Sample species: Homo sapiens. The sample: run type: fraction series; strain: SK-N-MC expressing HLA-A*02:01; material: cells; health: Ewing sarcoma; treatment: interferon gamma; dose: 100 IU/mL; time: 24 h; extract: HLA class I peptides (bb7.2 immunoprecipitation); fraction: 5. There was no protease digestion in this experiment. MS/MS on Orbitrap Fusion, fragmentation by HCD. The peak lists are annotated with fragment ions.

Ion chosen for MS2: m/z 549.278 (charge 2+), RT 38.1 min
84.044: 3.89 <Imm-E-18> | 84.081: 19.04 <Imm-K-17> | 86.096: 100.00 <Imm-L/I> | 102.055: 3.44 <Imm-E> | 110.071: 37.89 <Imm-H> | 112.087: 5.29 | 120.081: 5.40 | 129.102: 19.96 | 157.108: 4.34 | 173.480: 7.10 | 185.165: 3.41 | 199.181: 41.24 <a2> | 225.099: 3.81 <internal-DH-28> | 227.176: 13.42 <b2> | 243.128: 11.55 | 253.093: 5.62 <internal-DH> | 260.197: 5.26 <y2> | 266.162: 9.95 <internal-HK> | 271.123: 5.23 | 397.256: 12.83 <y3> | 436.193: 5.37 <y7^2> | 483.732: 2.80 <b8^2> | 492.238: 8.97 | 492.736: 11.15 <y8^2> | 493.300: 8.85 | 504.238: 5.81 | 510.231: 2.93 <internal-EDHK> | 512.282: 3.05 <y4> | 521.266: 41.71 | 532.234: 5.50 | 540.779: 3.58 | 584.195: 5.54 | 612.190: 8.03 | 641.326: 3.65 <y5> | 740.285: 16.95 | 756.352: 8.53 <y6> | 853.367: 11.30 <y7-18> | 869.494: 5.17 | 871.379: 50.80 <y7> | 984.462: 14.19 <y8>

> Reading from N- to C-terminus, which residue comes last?
Leucine or isoleucine [L/I].

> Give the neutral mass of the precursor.
Multiplying (m/z − 1.00728) by 2 gives a neutral mass of 1096.541 Da.

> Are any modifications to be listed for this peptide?
No, none to report.

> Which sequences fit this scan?
LLDDEDHKL - confident, 99%

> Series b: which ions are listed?
b2 and b8.